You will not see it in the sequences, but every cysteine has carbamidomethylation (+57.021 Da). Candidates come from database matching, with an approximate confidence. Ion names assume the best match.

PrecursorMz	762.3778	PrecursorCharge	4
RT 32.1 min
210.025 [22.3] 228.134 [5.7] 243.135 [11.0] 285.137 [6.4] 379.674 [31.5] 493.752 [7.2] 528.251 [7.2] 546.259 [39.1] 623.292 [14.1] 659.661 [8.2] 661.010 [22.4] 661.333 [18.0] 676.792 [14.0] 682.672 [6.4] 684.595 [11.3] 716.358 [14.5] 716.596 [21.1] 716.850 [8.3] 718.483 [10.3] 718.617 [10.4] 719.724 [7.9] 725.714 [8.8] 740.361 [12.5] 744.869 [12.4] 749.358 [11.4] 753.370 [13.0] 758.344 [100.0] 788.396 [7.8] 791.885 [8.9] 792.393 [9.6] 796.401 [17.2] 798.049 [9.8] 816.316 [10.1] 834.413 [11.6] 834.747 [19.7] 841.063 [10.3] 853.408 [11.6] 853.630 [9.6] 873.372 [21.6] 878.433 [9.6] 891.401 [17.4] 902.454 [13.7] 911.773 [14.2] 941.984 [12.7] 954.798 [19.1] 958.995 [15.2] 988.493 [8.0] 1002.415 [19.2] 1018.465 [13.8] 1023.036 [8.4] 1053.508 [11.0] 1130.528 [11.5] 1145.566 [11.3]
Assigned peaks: 758.344 is y7; 379.674 is y7^2+; 873.372 is y8; 1002.415 is y9; 1130.528 is y10; 661.010 is y18^3+; 796.401 is y21^3+; 911.773 is y24^3+; 954.798 is y25^3+; 546.259 is b5; 788.396 is b7; 740.361 is b13^2+; 902.454 is b16^2+; 958.995 is b17^2+; 1023.036 is b18^2+; 834.413 is b22^3+; 853.408 is b23^3+; 528.251 is b5-H2O; 228.134 is int. LN; 243.135 is int. LE; 834.747 is b22^3+ iso1
Candidate: ALETMNKYDLSGRPLNIKEDPDGENAR, probability 99%
Modified residues: none
Calculated monoisotopic mass: 3045.4826 Da
Mass error: -0.2 ppm
Cleavages seen: 14 of 26
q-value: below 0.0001
Source protein: Myelin expression factor 2 (MYEF2, Q9P2K5)
Observed mass: 3045.482 Da

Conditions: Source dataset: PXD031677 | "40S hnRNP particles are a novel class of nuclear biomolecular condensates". The sample was prepared from Homo sapiens. Digestion of the proteins employed trypsin.